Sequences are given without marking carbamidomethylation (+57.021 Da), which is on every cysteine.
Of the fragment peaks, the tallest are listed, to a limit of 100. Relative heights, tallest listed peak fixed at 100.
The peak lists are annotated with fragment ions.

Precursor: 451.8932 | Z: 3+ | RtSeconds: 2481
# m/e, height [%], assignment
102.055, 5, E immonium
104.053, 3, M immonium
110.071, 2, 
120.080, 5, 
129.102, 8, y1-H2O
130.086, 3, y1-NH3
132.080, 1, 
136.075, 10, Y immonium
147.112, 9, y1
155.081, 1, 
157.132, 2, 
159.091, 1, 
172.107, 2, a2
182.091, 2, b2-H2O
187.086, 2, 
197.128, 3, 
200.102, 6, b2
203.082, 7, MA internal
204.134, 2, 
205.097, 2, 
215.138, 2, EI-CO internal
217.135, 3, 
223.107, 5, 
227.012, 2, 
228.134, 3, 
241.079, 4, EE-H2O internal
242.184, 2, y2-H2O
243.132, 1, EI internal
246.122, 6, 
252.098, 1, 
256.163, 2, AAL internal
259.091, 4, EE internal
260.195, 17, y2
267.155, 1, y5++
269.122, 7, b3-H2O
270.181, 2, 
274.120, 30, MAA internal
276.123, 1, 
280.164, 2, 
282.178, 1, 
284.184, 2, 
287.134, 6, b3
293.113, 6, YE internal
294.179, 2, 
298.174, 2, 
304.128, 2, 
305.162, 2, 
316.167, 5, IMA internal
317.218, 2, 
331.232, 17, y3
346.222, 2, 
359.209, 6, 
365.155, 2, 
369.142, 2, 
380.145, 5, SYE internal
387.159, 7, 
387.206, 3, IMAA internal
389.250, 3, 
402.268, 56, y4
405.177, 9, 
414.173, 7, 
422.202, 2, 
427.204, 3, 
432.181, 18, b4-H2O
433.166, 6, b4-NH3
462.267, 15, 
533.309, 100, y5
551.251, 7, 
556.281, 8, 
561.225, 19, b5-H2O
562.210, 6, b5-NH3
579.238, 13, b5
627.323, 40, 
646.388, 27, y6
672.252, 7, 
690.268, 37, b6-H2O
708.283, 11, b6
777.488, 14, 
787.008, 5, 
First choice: QASYEEIMAALK
Conf.: confident
Competing matches: nothing close
Theoretical neutral mass: 1352.6646 Da
Precursor error: -5.0 ppm
Intensity explained: 70%
Cleavages seen: 9 of 11
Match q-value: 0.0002
Measured neutral mass: 1352.658 Da
Order taken from the database: Q1-A2, Y4-E5

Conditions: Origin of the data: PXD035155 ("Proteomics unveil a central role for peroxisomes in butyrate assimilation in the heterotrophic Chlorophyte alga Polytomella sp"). The sample comes from Polytomella sp. SAG 198.80. Recorded for this sample: strain: SAG 198.80; material: cells; medium: HAP medium with acetate (1 gC/L); time: exponential growth phase. Protein cleavage by trypsin. Mass spectrometer used: Q Exactive HF.